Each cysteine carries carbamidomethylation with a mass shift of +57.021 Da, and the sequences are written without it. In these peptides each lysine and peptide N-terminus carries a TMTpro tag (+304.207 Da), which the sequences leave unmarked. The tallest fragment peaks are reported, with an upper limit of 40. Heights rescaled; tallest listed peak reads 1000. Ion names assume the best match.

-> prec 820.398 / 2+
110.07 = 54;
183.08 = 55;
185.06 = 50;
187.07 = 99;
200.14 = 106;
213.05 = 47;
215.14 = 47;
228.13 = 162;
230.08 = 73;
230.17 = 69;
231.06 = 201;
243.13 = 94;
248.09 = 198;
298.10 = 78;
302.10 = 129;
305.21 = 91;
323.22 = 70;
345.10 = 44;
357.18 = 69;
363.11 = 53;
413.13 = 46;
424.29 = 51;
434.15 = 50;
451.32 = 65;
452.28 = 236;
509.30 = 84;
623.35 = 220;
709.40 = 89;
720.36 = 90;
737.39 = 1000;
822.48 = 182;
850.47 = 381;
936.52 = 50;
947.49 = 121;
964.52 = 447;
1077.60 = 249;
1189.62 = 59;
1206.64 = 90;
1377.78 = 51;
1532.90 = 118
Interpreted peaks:
y2 +DN: 248.09
y3 +D: 363.11
y4 +A: 434.15
b1 +F: 452.28
b2 +G: 509.30
b3 +N: 623.35
b4 +N: 737.39
b5 +I: 850.47
b6 +N: 964.52
b7 +L: 1077.60
b8 +E: 1206.64
y2-H2O: 230.08
y2-NH3: 231.06
y3-H2O: 345.10
b4-NH3: 720.36
b6-NH3: 947.49
b8-NH3: 1189.62
a1: 424.29
a4: 709.40
a5: 822.48
a6: 936.52
internal AD: 187.07
internal NI-CO: 200.14
internal LE-CO: 215.14
internal NI: 228.13
internal LE: 243.13
internal ADD: 302.10
internal NLE: 357.18
whole tag: 305.21
Top candidate: FGNNINLEADDN (confidence 99%)
Monoisotopic mass: 1638.7810 Da; Protein's organism: Python bivittatus; Observed mass: 1638.781 Da

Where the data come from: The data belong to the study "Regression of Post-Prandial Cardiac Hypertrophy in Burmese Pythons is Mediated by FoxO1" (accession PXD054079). This one is from Python bivittatus. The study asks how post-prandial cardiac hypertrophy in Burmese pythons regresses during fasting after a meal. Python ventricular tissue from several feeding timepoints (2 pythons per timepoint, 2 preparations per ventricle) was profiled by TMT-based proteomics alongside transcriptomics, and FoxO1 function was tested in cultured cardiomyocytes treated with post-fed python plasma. Sample details: material: heart ventricle tissue; mixed: pooled feeding timepoints (TMT multiplex). Digestion protease: trypsin. Mass spectrometer: Q Exactive HF-X. The peak lists were processed by MaxQuant, which moves fragments of known charge to their 1+ m/z.